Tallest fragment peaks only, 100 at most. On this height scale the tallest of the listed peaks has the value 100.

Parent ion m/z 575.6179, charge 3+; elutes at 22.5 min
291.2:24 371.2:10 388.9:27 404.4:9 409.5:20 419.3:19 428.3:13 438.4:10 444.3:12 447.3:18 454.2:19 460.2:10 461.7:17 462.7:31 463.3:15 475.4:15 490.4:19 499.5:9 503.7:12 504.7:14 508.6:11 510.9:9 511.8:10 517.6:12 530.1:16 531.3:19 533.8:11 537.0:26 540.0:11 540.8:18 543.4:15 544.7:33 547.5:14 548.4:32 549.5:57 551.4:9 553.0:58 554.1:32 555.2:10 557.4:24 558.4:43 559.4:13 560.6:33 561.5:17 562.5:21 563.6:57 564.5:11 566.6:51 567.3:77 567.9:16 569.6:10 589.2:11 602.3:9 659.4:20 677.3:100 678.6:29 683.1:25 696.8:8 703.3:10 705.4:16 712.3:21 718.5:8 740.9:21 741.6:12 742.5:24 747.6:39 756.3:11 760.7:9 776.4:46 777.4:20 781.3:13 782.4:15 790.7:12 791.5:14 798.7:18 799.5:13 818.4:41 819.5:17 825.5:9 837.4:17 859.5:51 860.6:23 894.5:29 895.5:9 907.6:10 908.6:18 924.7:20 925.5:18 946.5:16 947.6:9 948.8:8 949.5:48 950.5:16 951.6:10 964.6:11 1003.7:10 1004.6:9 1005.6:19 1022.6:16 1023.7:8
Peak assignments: none
First choice: no reliable match

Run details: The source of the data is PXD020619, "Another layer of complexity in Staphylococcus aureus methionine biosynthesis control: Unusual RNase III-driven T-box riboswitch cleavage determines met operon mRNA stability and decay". The sample analysed here came from Staphylococcus aureus subsp. aureus str. Newman. The sample: strain: Newman; material: cells; medium: chemically defined medium without methionine; treatment: methionine addition after methionine deprivation; dose: 10 mM methionine; time: 240 min after methionine addition; method: Orbitrap Elite, label-free. Cleaved with trypsin. Peptide fragmentation: CID. Low-resolution MS/MS; allow 0.5 m/z on fragment masses.